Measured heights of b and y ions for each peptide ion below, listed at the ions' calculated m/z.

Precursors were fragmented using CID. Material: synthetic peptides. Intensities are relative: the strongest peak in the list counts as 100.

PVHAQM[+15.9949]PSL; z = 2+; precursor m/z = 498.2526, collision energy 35
<peaks>
197.128(1) "b2"
219.134(2) "y2"
316.187(42) "y3"
334.187(4) "b3"
340.663(4) "b6^2"
389.189(7) "b7^2"
405.224(4) "b4"
432.705(100) "b8^2"
463.222(14) "y4"
533.283(14) "b5"
591.281(4) "y5"
662.318(3) "y6"
680.318(59) "b6"
799.377(2) "y7"
864.403(3) "b8"
</peaks>

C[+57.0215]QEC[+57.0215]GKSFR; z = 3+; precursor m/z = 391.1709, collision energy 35
<peaks>
175.119(7) "y1"
269.161(2) "y4^2"
289.096(18) "b2"
297.672(18) "y5^2"
322.187(7) "y2"
377.687(67) "y6^2"
382.147(27) "b6^2"
409.219(31) "y3"
418.139(7) "b3"
425.663(2) "b7^2"
442.208(100) "y7^2"
499.197(2) "b8^2"
506.237(18) "y8^2"
537.314(4) "y4"
578.170(9) "b4"
594.336(4) "y5"
</peaks>

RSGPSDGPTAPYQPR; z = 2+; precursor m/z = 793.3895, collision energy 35
<peaks>
272.172(2) "y2"
485.247(1) "b5"
600.274(82) "b6"
643.312(1) "y12^2"
657.295(1) "b7"
660.346(4) "y5"
731.383(2) "y6"
855.396(1) "b9"
926.433(7) "b10"
929.484(2) "y8"
986.505(100) "y9"
1186.549(2) "b12"
1314.607(7) "b13"
1342.639(2) "y13"
1429.671(3) "y14"
</peaks>

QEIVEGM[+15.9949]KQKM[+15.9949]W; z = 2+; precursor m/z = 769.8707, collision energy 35
<peaks>
258.108(11) "b2"
352.133(67) "y2"
371.193(33) "b3"
470.261(22) "b4"
480.228(33) "y3"
535.244(11) "y8^2"
584.778(44) "y9^2"
594.308(33) "b10^2"
599.304(22) "b5"
608.286(22) "y4"
641.320(67) "y10^2"
667.826(67) "b11^2"
705.841(56) "y11^2"
736.381(33) "y5"
931.455(11) "b8"
940.438(100) "y7"
1059.514(11) "b9"
1069.480(56) "y8"
1168.549(44) "y9"
1187.609(56) "b10"
1281.633(11) "y10"
</peaks>

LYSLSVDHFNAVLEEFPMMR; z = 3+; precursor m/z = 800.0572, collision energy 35
<peaks>
277.155(3) "b2"
306.159(3) "y2"
341.164(4) "y5^2"
405.685(2) "y6^2"
437.200(4) "y3"
458.232(3) "b8^2"
470.207(3) "y7^2"
526.749(29) "y8^2"
534.253(100) "y4"
564.303(4) "b5"
576.283(6) "y9^2"
588.788(4) "b10^2"
611.802(3) "y10^2"
624.306(31) "b11^2"
663.371(5) "b6"
668.823(16) "y11^2"
673.841(62) "b12^2"
681.321(92) "y5"
730.383(42) "b13^2"
742.357(2) "y12^2"
778.398(13) "b7"
810.364(52) "y6"
810.887(19) "y13^2"
859.425(76) "b15^2"
868.400(5) "y14^2"
917.934(4) "y15^2"
932.959(76) "b16^2"
939.406(72) "y7"
961.450(9) "y16^2"
981.486(6) "b17^2"
1017.992(2) "y17^2"
1047.006(5) "b18^2"
1052.490(63) "y8"
1061.508(26) "y18^2"
1062.526(5) "b9"
1112.526(16) "b19^2"
1143.040(4) "y19^2"
1151.559(5) "y9"
1176.568(4) "b10"
1222.596(3) "y10"
1247.605(15) "b11"
1336.639(2) "y11"
1346.674(29) "b12"
1459.758(6) "b13"
1588.801(1) "b14"
1717.843(2) "b15"
</peaks>

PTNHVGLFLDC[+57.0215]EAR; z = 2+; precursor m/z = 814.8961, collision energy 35
<peaks>
246.156(3) "y2"
313.151(2) "b3"
450.210(12) "b4"
535.229(24) "y4"
549.278(28) "b5"
606.299(3) "b6"
650.256(10) "y5"
658.824(11) "y11^2"
692.322(2) "b12^2"
715.846(15) "y12^2"
719.383(14) "b7"
763.340(15) "y6"
766.370(7) "y13^2"
866.452(8) "b8"
910.409(31) "y7"
979.536(8) "b9"
1023.493(9) "y8"
1080.514(100) "y9"
1094.563(18) "b10"
1179.583(29) "y10"
1316.642(9) "y11"
1383.636(7) "b12"
1430.685(2) "y12"
1454.673(3) "b13"
</peaks>

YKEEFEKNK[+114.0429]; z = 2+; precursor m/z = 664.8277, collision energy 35
<peaks>
261.156(16) "y1"
275.629(1) "b4^2"
292.166(8) "b2"
349.163(2) "b5^2"
375.199(11) "y2"
390.206(4) "y5^2"
421.208(22) "b3"
454.727(5) "y6^2"
477.732(12) "b7^2"
503.294(33) "y3"
519.249(12) "y7^2"
534.753(15) "b8^2"
550.251(36) "b4"
583.296(54) "y8^2"
632.336(100) "y4"
697.319(8) "b5"
779.405(49) "y5"
826.362(24) "b6"
908.447(19) "y6"
954.457(8) "b7"
1037.490(56) "y7"
1068.500(10) "b8"
1165.585(7) "y8"
</peaks>

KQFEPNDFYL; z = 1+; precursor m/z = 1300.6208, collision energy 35
<peaks>
404.229(2) "b3"
533.272(20) "b4"
557.261(6) "y4"
630.325(2) "b5"
744.367(5) "b6"
768.356(100) "y6"
859.394(81) "b7"
897.399(7) "y7"
1006.463(55) "b8"
1044.467(8) "y8"
1169.526(99) "b9"
1172.526(6) "y9"
</peaks>

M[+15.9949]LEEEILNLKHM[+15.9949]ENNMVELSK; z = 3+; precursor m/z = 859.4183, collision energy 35
<peaks>
261.127(7) "b2"
390.169(15) "b3"
476.271(7) "y4"
519.212(11) "b4"
575.340(11) "y5"
605.776(4) "y10^2"
615.326(15) "b10^2"
648.255(19) "b5"
674.305(33) "y11^2"
683.855(7) "b11^2"
706.380(22) "y6"
738.353(33) "y12^2"
757.373(7) "b12^2"
761.339(15) "b6"
794.895(15) "y13^2"
820.423(19) "y7"
821.894(22) "b13^2"
851.916(22) "y14^2"
874.423(4) "b7"
908.458(59) "y15^2"
934.466(15) "y8"
935.937(11) "b15^2"
965.000(22) "y16^2"
988.466(11) "b8"
1001.458(7) "b16^2"
1029.522(41) "y17^2"
1050.992(11) "b17^2"
1063.509(19) "y9"
1094.043(81) "y18^2"
1101.550(15) "b9"
1115.513(15) "b18^2"
1158.564(100) "y19^2"
1172.055(7) "b19^2"
1210.544(7) "y10"
1215.106(7) "y20^2"
1215.571(22) "b20^2"
1347.603(11) "y11"
</peaks>

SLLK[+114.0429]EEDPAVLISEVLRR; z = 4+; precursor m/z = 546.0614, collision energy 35
<peaks>
201.123(4) "b2"
314.207(2) "b3"
407.719(1) "b6^2"
418.263(21) "y11^3"
436.769(3) "y7^2"
456.605(4) "y12^3"
465.232(4) "b7^2"
493.311(7) "y8^2"
556.345(1) "b4"
578.364(3) "y10^2"
598.812(1) "b10^2"
623.346(22) "y15^3"
626.890(12) "y11^2"
655.354(4) "b11^2"
661.041(100) "y16^3"
684.404(8) "y12^2"
685.388(1) "b5"
698.735(1) "y17^3"
711.896(1) "b12^2"
748.925(3) "y13^2"
813.446(2) "y14^2"
814.430(1) "b6"
929.457(3) "b7"
</peaks>

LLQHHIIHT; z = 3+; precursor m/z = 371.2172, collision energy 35
<peaks>
120.066(5) "y1"
227.175(28) "b2"
242.150(3) "y4^2"
257.124(5) "y2"
310.679(11) "y5^2"
315.180(6) "b5^2"
355.234(5) "b3"
379.209(6) "y6^2"
443.238(46) "y7^2"
483.293(14) "y4"
492.293(3) "b4"
496.793(20) "b8^2"
499.780(100) "y8^2"
620.352(5) "y5"
629.352(3) "b5"
742.436(2) "b6"
855.520(2) "b7"
</peaks>